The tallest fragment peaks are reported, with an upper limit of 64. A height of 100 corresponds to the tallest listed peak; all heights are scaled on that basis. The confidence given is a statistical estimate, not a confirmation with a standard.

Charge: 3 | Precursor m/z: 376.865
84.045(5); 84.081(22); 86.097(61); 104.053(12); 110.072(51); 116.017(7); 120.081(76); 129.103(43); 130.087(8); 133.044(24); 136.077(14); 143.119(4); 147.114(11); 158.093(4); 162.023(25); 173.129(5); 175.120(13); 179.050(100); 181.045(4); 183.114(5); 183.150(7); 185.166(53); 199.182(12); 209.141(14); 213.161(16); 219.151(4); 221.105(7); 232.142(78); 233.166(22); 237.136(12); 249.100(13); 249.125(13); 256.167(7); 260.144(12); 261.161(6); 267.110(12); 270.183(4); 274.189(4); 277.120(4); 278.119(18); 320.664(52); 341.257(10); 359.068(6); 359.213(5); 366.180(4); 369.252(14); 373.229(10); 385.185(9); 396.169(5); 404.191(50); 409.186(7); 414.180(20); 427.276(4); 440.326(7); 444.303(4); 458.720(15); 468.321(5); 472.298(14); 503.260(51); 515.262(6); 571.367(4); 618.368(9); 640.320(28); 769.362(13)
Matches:
#1 VLFEHVGDGR - 0.99
PTMs: none; Formula: C50H77N15O15; Monoisotopic mass: 1127.5724 Da
Explained peaks: 84.045 Imm-E-H2O | 86.097 Imm-L/I | 110.072 Imm-H | 120.081 Imm-F | 158.093 y1-NH3 | 175.120 y1 | 185.166 a2 | 209.141 internal-HV-CO | 213.161 b2 | 232.142 y2 | 233.166 internal-LF-CO | 237.136 internal-HV | 249.100 internal-EH-H2O | 249.125 internal-FE-CO | 261.161 internal-LF | 267.110 internal-EH | 277.120 internal-FE | 320.664 y6 2+ | 366.180 internal-EHV | 385.185 y7 2+ | 396.169 internal-FEH-H2O | 404.191 y4 | 409.186 internal-HVGD | 414.180 internal-FEH | 458.720 y8 2+ | 503.260 y5 | 515.262 y9 2+ | 640.320 y6 | 769.362 y7

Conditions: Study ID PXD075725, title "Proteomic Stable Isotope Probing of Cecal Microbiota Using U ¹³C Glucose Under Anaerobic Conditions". Recorded for this sample: organism: mouse cecal microbiota; treatment: 100% U-13C glucose labelling; medium: deoxygenated M9 medium with 0.3 g/L sodium thioglycolate; setting: anaerobic incubation. The digest was prepared with trypsin. MS2 spectra: HCD, acquired on Orbitrap Fusion Lumos.